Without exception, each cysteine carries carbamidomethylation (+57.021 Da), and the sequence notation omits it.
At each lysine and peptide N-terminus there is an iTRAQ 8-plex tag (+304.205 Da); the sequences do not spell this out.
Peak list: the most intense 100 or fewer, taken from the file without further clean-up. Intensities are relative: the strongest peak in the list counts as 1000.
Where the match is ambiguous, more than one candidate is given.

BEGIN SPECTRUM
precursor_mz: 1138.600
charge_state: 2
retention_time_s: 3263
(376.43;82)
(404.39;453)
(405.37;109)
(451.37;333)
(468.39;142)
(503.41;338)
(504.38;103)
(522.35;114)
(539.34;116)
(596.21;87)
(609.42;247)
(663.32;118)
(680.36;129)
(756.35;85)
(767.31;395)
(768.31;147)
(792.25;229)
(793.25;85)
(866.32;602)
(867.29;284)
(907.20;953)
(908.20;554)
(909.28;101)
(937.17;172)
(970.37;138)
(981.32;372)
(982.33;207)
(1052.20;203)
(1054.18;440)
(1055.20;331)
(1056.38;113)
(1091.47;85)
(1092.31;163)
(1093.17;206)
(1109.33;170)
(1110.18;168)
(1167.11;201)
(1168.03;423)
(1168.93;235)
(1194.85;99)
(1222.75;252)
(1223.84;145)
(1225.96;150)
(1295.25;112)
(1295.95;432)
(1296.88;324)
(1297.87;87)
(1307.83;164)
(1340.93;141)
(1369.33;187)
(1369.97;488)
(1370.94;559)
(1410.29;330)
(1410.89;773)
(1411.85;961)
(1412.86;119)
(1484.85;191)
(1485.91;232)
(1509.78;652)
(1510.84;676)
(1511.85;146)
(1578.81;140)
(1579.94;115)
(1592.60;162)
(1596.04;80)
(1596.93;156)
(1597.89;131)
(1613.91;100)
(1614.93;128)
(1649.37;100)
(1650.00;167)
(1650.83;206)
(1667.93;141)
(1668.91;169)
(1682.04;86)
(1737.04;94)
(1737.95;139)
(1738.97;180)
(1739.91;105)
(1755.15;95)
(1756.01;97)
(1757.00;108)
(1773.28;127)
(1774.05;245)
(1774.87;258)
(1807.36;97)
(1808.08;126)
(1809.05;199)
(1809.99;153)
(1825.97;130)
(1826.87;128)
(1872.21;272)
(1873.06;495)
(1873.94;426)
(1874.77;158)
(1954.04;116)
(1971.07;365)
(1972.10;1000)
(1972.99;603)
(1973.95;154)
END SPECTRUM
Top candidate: VVCEDFLQDVSASAK 0.99
Mods: only the fixed ones
Protein match: Poly [ADP-ribose] polymerase 1 (Parp1, P27008)
Precursor neutral mass: 2275.185 Da
Identified fragments: 907.20 (b5), 1410.89 (b9), 1510.84 (b10 isotope), 1509.78 (b10), 866.32 (y6), 908.20 (b5 isotope), 1873.06 (y14), 1369.97 (y10), 404.39 (b1), 1295.95 (b8), 1873.94 (y14 isotope), 767.31 (y5), 981.32 (y7), 503.41 (b2), 451.37 (y1), 1296.88 (b8 isotope), 867.29 (y6 isotope), 1774.87 (y13 isotope), 1222.75 (y9), 609.42 (y3), 1774.05 (y13), 792.25 (b4), 982.33 (y7 isotope), 1650.83 (b12-NH3), 1484.85 (y11), 1738.97 (b13-NH3 isotope), 937.17 (y14++), 1668.91 (b12 isotope), 1650.00 (b12-H2O), 1596.93 (b11), 768.31 (y5 isotope), 1223.84 (y9 isotope), 1667.93 (b12), 1578.81 (b11-H2O), 1737.95 (b13-NH3), 1597.89 (b11 isotope), 1825.97 (b14), 680.36 (y4), 1826.87 (b14 isotope), 663.32 (b3), 1579.94 (b11-H2O isotope), 522.35 (y2), 405.37 (b1 isotope), 1613.91 (y12), 1737.04 (b13-H2O), 793.25 (b4 isotope), 376.43 (a1)

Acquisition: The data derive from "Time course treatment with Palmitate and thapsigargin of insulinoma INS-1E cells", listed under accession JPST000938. The sample analysed here came from Rattus rattus. Recorded for this sample: material: INS-1E insulinoma cells; strain: INS-1E. enzyme=trypsin. Instrument used: LTQ Orbitrap Velos. Fragmentation used: CID. Fragment tolerance: 0.5 m/z.